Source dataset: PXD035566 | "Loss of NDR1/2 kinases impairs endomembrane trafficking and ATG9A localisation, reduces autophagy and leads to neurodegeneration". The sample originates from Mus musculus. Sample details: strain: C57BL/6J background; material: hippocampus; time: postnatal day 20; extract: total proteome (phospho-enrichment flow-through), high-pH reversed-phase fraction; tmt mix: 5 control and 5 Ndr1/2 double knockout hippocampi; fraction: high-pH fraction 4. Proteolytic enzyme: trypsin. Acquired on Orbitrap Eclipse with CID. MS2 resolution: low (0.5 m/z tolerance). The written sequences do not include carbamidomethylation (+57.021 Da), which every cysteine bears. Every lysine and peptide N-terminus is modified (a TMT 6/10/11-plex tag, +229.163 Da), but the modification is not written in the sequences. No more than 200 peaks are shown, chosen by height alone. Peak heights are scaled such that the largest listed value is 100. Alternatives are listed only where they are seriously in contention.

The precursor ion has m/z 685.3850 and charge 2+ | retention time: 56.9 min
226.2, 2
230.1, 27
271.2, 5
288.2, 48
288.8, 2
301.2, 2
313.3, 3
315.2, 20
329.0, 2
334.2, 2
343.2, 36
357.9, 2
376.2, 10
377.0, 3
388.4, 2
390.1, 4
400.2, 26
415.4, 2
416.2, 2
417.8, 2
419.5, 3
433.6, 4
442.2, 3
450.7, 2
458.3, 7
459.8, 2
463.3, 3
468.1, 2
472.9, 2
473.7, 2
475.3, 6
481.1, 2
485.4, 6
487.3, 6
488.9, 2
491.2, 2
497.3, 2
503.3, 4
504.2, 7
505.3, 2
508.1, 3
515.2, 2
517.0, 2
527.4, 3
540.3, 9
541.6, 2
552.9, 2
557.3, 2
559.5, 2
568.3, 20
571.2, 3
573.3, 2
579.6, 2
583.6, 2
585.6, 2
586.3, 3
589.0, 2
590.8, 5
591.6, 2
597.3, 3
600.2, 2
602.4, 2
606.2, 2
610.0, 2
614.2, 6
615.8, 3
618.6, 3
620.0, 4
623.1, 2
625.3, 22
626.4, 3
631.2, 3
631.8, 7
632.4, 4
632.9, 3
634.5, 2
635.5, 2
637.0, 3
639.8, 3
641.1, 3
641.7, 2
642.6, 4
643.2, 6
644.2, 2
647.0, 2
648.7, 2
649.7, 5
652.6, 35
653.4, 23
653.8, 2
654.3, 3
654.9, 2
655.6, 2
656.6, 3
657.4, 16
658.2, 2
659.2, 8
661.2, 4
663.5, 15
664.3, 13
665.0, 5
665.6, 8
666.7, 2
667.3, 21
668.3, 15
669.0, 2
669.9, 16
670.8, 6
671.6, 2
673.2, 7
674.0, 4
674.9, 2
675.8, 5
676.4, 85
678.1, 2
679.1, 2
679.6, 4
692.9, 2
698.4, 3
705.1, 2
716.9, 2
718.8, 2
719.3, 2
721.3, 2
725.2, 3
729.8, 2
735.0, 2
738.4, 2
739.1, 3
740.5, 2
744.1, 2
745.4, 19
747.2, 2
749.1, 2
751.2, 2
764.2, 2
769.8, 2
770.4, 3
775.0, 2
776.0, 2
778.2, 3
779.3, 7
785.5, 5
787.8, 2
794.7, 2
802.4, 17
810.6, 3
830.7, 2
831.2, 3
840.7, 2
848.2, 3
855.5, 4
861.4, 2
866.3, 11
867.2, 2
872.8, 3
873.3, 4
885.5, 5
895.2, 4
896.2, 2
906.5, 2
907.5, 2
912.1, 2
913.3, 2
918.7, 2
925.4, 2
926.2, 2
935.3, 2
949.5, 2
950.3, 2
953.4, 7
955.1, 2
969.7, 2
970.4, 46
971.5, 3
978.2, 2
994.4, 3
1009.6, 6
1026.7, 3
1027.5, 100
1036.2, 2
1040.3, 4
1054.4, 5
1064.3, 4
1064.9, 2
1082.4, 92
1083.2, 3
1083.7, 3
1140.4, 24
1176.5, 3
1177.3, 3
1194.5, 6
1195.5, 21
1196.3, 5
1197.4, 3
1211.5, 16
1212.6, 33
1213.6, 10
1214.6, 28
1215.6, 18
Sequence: LGPAGPGSSELR
Assignment confidence: 99%
Not ruled out: none in contention
Modifications: only the fixed ones
Chemical formula: C56[13C]4H101N16[15N]O19
Calculated mass: 1368.7564 Da
Intensity explained: 43%
Taxon: Mus musculus
Observed mass: 1368.755 Da
Residues whose order the peaks leave open: P6-S8, S9-E10
Peaks accounted for: 288.2 y2, 504.2 y4, 745.4 y7, 802.4 y8, 970.4 y10, 1027.5 y11, 343.2 b1, 400.2 b2, 497.3 b3, 568.3 b4, 625.3 b5, 1082.4 b10, 1195.5 b11, 631.2 y6-NH3, 315.2 a1, 540.3 a4, 597.3 a5, 676.4 p-H2O^2, 505.3 y4 13C, 626.4 b5 13C, 971.5 y10 13C, 1196.3 b11 13C